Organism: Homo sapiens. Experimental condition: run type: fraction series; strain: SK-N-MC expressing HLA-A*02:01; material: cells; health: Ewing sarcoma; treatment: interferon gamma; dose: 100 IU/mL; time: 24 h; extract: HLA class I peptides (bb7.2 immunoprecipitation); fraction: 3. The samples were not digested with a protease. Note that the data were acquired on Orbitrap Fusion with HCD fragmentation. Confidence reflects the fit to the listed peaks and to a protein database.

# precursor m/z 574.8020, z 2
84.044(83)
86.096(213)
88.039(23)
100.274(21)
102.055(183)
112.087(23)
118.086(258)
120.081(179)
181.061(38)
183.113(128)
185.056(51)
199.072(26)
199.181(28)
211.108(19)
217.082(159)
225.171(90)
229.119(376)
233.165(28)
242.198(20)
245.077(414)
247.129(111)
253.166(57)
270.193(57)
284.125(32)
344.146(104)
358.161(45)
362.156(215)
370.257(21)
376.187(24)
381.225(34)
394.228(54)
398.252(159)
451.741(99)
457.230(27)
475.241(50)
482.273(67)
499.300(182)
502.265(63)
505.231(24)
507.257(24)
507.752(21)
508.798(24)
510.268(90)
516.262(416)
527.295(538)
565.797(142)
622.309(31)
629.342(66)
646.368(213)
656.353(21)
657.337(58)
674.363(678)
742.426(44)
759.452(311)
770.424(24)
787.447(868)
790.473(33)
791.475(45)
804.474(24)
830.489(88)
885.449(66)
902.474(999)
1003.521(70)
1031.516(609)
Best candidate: RLQEFIDEV, confident
Modifications: none | Molecular formula: C51H81N13O17 | Calculated mass: 1147.5873 Da | Mass error: +1.8 ppm | Matched intensity: 90% | Protein match: Gamma-tubulin complex component 5 (TUBGCP5, Q96RT8) | Protein positions: 326-334 | Organism: Homo sapiens
Identified fragments: b7 (902.474); b6 (787.447); b5 (674.363); b8 (1031.516); b4 (527.295); b8++ (516.262); internal-DE (245.077); y2-H2O (229.119); a6 (759.452); y1 (118.086); y3 (362.156); a5 (646.368); imm(L/I) (86.096); imm(E) (102.055); a4 (499.300); imm(F) (120.081); internal-DE-CO (217.082); b3 (398.252); precursor-H2O++ (565.797); y2 (247.129); y3-H2O (344.146); b7++ (451.741); b4-NH3 (510.268); imm(E-H2O) (84.044); a8 (1003.521); b7-NH3 (885.449); b5-NH3 (657.337); b2 (270.193); b2-NH3 (253.166); b6++ (394.228); y4 (475.241); internal-IDE (358.161); b3-NH3 (381.225); y5 (622.309); y4-H2O (457.230); b8-H2O++ (507.257); internal-EFID (505.231); internal-FID (376.187); b6-NH3 (770.424); imm(R-NH3) (112.087); imm(D) (88.039); a3 (370.257); b5-H2O (656.353); b8-NH3++ (507.752); a2 (242.198)